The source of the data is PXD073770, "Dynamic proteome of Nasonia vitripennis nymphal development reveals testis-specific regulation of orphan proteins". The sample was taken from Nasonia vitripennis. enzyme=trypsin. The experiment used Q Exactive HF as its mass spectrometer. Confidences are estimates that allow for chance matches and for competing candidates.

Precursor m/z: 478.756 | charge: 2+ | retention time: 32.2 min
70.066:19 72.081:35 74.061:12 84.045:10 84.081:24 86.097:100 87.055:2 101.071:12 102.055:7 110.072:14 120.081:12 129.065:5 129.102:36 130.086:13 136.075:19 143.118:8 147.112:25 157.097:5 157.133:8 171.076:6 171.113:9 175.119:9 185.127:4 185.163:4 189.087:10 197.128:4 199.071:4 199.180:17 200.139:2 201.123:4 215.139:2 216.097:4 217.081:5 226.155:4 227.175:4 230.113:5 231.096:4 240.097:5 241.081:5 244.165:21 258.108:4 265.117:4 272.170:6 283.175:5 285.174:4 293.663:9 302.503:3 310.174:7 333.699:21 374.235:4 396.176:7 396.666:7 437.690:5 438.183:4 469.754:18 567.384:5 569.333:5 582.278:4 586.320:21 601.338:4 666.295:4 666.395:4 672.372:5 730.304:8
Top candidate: QELPDNLK (0.98)
Formula: C41H69N11O15
Monoisotopic mass: 955.4975 Da
Explained intensity: 48%
Protein match: AAA+ ATPase domain-containing protein (A0A7M7H196)
Taxon: Nasonia vitripennis
Order not shown by the fragments: Q1-E2, P4-D5, N6-L7
Peak labels:
y(1)+	147.11
y(3)+	374.24
y(5)+	586.32
y(5)++	293.66
b(2)+	258.11
y(1)-H2O+	129.10
y(1)-NH3+	130.09
b(2)-H2O+	240.10
b(2)-NH3+	241.08
a(1)+	101.07
a(2)+	230.11
p-H2O++	469.75
imm. P	70.07
imm. E-H2O	84.05
imm. K-NH3	84.08
imm. L/I	86.10
imm. N	87.06
imm. E	102.06